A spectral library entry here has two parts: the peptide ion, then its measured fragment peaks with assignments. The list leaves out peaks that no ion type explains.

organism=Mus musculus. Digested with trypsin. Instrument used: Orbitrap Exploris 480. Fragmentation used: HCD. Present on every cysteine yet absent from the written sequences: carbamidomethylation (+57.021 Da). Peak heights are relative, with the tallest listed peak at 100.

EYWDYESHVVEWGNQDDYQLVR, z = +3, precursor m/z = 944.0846
110.071  12 H immonium / 136.076  22 Y immonium / 159.092  100 W immonium / 175.119  32 y1 / 265.119  59 a2 /
274.189  11 y2 / 293.115  18 b2 / 387.275  16 y3 / 515.334  11 y4 / 576.208  14 b4-18 /
678.399  15 y5 / 793.427  27 y6 / 908.448  45 y7 / 1036.525  18 y8 / 1110.504  11 y18-17(2+) /
1150.571  20 y9 / 1176.551  14 y19(2+) / 1190.562  11 y10-17 / 1207.570  41 y10 / 1269.591  18 y20(2+) /
1308.559  11 b10 / 1393.664  15 y11 / 1419.604  16 b11-18 / 1437.612  24 b11 / 1522.708  15 y12
Estimated confidence: 99%

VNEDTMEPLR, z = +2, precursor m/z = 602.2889
175.119  79 y1 / 214.120  50 b2 / 385.258  51 y3 / 514.298  36 y4 / 593.287  100 precursor-18(2+) /
645.336  38 y5 / 746.385  74 y6 / 861.409  65 y7 / 990.460  83 y8
Estimated confidence: 99%

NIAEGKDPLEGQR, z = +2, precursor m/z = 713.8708
200.140  86 a2 / 228.135  68 b2 / 299.172  26 b3 / 360.199  18 y3 / 500.268  15 y9(2+) /
600.304  64 y11(2+) / 699.380  100 y6 / 728.356  27 b7 / 814.409  40 y7 / 942.495  14 y8 /
999.526  57 y9 / 1128.565  46 y10 / 1199.603  76 y11
Estimated confidence: 99%

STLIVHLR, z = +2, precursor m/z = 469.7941
110.071  45 H immonium / 161.092  13 a2 / 171.077  5 b2-18 / 175.119  25 y1 / 189.087  24 b2 /
223.156  10 internal-HL-28 / 251.151  16 internal-HL / 271.178  4 y2-17 / 284.163  10 b3-18 / 288.204  10 y2 /
319.211  100 y5(2+) / 375.753  37 y6(2+) / 426.281  12 y7(2+) / 460.790  8 precursor-18(2+) / 637.415  71 y5 /
750.501  30 y6
Estimated confidence: 90%
Alternatives: STLIHVLR (confidence 5%)